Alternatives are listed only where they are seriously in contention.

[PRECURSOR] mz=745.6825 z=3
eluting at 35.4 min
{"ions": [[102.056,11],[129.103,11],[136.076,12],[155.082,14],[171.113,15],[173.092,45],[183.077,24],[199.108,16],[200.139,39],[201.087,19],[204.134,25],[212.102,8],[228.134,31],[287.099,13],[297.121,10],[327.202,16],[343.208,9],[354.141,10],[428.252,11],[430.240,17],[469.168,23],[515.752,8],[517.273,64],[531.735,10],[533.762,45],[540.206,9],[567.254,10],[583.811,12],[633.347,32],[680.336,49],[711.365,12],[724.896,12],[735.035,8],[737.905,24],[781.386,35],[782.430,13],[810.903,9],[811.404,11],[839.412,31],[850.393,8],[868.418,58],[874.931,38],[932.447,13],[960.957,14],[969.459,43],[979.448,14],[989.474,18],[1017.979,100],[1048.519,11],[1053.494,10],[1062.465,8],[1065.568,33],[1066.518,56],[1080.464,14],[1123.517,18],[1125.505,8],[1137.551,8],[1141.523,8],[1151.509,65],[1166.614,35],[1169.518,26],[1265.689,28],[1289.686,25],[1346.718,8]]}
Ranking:
1. EAGGGDAGPRETAPTSTYSSPAR (confidence 99%)
Molecular formula: C91H143N29O37; Precursor mass error: +2.5 ppm; Intensity explained: 67%; Backbone bonds with an ion: 17 of 22; Taxon: Mus musculus; Neutral mass: 2234.026 Da; Order not shown by the fragments: P9-T12, P21-R23
Explained peaks: 102.056: a1, 136.076: imm Y, 155.082: internal-GP, 171.113: internal-PT-CO, 173.092: a2, 183.077: b2-H2O, 199.108: internal-PT, 201.087: b2, 287.099: internal-GGGD, 297.121: b4-H2O, 343.208: y3, 354.141: b5-H2O, 430.240: y4, 469.168: b6-H2O, 517.273: y5, 533.762: y10++, 540.206: b7-H2O, 680.336: y6, 781.386: y7, 810.903: y15++, 811.404: y15++ isotope, 839.412: y16++, 868.418: y8, 874.931: y17++, 932.447: y18++, 960.957: y19++, 969.459: y9, 989.474: y20++, 1017.979: y21++, 1053.494: y22++, 1066.518: y10, 1080.464: b12-H2O, 1137.551: y11, 1141.523: a13, 1151.509: b13-H2O, 1169.518: b13

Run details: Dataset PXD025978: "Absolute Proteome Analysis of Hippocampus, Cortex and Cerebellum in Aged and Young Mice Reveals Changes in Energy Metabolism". The sample derives from Mus musculus. Conditions of this sample: strain: C57BL/10J; extract: SDS lysate, MED FASP LysC and trypsin digest. For digestion, trypsin was used. Run on Q Exactive HF, fragmented with HCD.